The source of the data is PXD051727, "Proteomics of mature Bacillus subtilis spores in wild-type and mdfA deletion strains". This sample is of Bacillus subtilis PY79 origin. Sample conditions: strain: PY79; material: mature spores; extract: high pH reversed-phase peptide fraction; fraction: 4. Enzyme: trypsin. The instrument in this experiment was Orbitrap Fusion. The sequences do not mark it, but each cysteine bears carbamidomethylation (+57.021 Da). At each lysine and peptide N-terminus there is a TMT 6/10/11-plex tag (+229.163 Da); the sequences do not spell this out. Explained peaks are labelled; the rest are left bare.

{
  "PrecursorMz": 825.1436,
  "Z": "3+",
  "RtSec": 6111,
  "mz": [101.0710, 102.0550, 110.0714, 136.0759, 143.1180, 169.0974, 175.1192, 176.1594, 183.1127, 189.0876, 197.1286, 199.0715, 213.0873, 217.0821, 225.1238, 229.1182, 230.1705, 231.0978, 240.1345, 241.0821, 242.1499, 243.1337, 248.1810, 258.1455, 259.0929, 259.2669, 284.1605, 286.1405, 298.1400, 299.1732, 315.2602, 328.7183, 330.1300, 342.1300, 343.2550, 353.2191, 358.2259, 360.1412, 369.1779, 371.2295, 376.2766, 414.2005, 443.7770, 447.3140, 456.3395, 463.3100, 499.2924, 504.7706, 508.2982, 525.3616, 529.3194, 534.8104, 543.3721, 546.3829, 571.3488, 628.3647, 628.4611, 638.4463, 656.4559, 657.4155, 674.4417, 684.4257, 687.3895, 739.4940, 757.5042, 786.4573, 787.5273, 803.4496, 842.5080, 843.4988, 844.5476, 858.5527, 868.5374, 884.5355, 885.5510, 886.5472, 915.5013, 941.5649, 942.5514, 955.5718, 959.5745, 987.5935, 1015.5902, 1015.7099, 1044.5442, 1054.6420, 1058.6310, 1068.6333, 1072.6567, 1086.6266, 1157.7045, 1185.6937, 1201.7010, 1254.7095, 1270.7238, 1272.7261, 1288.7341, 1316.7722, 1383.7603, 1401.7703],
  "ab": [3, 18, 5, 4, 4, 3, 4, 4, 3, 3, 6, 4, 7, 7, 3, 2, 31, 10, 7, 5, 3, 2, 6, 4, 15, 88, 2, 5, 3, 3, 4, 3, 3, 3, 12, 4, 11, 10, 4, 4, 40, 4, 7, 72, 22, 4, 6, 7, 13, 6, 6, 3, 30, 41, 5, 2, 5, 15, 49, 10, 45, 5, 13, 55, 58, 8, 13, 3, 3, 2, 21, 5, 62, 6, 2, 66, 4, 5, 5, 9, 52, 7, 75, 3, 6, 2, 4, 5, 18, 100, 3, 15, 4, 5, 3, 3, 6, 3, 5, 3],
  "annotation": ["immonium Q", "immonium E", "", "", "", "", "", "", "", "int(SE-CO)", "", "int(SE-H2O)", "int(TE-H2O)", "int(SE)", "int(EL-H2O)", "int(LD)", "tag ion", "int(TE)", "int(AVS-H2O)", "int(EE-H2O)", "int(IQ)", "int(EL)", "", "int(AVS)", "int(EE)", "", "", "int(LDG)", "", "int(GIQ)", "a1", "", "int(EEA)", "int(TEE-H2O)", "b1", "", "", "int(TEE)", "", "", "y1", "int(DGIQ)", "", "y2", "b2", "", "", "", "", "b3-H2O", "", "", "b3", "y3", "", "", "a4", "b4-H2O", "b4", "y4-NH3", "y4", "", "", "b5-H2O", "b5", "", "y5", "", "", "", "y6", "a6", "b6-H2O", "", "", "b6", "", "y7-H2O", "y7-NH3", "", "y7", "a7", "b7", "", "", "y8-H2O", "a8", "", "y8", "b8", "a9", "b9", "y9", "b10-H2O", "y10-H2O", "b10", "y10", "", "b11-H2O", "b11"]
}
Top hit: LISITEEAVSELDGIQVAK, probability 99%
Modifications: only the fixed ones; Molecular formula: C104[13C]8H191N23[15N]2O36; Monoisotopic mass: 2472.4093 Da; Precursor error: -0.1 ppm; Share of listed intensity explained: 79%; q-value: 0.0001; Protein's organism: Bacillus subtilis; Neutral mass: 2472.409 Da; Order taken from the database: none